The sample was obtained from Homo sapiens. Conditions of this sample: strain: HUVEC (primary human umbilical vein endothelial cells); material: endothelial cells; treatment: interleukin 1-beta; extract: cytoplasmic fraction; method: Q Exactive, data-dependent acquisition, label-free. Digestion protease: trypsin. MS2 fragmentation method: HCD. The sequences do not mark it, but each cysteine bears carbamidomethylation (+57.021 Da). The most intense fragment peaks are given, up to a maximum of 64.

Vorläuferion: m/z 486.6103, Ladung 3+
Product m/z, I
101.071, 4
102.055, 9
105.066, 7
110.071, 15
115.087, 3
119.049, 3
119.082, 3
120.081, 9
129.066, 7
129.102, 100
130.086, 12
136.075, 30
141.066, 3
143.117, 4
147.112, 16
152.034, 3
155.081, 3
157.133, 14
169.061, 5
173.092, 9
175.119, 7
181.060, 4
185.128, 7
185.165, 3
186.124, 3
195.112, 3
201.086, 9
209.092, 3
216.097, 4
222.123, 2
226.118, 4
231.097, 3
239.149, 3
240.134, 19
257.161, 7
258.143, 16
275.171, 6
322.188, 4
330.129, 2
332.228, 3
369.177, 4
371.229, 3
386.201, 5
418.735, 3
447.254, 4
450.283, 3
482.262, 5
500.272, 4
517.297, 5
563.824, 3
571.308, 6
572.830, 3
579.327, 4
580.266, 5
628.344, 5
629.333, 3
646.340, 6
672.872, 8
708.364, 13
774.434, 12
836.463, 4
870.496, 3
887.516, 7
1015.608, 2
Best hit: IAEEKIKELEQK
Confidence: very high, 99%
Modified residues: none
Calculated monoisotopic mass: 1456.8137 Da
Error: -3.2 ppm
Intensity explained: 54%
Measured neutral mass: 1456.809 Da
Fragment annotation: [(101.071, "imm Q"), (102.055, "imm E"), (129.102, "y1-H2O"), (130.086, "y1-NH3"), (147.112, "y1"), (157.133, "a2"), (185.128, "b2"), (257.161, "y2-H2O"), (258.143, "y2-NH3"), (275.171, "y2"), (330.129, "int. AEE"), (371.229, "int. EKI"), (386.201, "y3-H2O"), (500.272, "y4-NH3"), (517.297, "y4"), (563.824, "y9-H2O 2+"), (571.308, "b5"), (572.830, "y9 2+"), (628.344, "y10-H2O 2+"), (646.340, "y5"), (672.872, "y11 2+"), (774.434, "y6"), (870.496, "y7-NH3"), (887.516, "y7"), (1015.608, "y8")]